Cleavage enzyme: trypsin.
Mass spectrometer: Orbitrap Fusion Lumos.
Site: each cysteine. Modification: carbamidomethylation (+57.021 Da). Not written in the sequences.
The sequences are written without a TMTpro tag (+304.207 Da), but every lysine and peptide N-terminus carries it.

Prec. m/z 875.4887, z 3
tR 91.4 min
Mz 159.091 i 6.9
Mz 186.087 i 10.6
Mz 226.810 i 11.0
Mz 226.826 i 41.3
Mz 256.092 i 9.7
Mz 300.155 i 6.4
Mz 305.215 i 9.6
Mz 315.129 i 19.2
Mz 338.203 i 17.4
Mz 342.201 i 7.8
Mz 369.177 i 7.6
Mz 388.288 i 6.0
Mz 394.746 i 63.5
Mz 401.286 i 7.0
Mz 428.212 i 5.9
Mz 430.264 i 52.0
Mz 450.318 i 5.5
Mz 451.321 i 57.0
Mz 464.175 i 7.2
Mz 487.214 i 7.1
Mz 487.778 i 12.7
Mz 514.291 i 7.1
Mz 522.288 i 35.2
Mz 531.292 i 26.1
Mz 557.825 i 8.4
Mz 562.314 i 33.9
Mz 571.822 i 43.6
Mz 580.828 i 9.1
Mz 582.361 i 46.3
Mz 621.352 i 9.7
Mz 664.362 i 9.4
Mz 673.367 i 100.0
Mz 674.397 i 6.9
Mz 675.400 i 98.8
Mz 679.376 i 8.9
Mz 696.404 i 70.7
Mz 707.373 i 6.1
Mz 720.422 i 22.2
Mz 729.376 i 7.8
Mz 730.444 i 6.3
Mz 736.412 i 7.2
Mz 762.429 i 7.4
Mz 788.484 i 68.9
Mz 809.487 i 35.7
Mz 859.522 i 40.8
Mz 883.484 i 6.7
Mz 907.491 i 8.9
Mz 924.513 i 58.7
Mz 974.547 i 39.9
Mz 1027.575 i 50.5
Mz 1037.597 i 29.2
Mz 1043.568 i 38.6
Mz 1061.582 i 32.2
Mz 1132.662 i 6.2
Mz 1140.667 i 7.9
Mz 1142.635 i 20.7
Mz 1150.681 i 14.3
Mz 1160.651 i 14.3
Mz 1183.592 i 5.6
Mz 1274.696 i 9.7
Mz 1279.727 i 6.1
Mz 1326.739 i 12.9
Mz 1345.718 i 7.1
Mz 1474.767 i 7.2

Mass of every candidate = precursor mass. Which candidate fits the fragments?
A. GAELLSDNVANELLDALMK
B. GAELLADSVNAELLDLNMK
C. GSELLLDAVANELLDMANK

Answer: B, GAELLADSVNAELLDLNMK.

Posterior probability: 99%
What each peak is:
ion	m/z
y1 +K	451.321
y2 +M	582.361
y3 +N	696.404
y4 +L	809.487
y5 +D	924.513
y6 +L	1037.597
y7 +L	1150.681
y8 +E	1279.727
b3 +GAE	562.314
b4 +L	675.400
b5 +L	788.484
b6 +A	859.522
b7 +D	974.547
b8 +S	1061.582
b9 +V	1160.651
b10 +N	1274.696
b11 +A	1345.718
b12 +E	1474.767
y3-NH3	679.376
y5-NH3	907.491
y7-H2O	1132.662
b8-H2O	1043.568
b9-H2O	1142.635
int. NA	186.087
int. LAD	300.155
int. NAE	315.129
int. LLD	342.201
int. NAEL	428.212
intact tag	305.215